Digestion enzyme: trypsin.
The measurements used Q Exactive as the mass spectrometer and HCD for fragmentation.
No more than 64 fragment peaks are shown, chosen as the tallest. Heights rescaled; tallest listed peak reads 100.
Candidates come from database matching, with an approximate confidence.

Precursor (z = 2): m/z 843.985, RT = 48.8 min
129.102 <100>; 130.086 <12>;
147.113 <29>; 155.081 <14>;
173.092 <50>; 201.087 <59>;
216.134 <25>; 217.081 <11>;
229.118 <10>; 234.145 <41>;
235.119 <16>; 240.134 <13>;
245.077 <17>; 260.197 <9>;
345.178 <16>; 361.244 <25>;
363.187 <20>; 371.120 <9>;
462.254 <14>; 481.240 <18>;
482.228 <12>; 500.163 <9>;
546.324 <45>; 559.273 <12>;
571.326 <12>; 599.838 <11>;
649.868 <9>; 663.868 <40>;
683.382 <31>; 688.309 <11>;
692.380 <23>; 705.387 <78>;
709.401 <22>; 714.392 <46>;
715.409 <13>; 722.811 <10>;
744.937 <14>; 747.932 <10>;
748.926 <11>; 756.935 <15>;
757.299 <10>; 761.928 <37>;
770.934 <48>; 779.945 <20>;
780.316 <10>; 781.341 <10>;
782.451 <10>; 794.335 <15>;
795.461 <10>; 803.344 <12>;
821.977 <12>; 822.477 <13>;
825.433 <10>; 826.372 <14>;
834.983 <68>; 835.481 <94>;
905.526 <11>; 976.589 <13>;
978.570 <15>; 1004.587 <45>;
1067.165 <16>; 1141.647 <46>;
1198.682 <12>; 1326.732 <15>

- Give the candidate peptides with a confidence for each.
  PTSGPLRPVVHGQTLK [99%]

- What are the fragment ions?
  147.113,y(1)
260.197,y(2)
361.244,y(3)
546.324,y(5)
683.382,y(6)
782.451,y(7)
978.570,y(9)
744.937,y(14)^2+
795.461,y(15)^2+
709.401,b(7)
905.526,b(9)
1004.587,b(10)
1141.647,b(11)
571.326,b(11)^2+
599.838,b(12)^2+
1326.732,b(13)
663.868,b(13)^2+
714.392,b(14)^2+
770.934,b(15)^2+
129.102,y(1)-18
130.086,y(1)-17
705.387,b(14)-18^2+
761.928,b(15)-18^2+
976.589,a(10)
834.983,prec-18^2+
835.481,prec-17^2+
155.081,internal GP

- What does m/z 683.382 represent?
  The ion y(6) accounts for m/z 683.382: the last 6 residues (HGQTLK), charge 1+.

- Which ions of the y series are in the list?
  y1, y2, y3, y5, y6, y7, y9, y14 and y15.

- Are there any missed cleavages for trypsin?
  It has none.

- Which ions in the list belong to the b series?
  b7, b9, b10, b11, b12, b13, b14 and b15.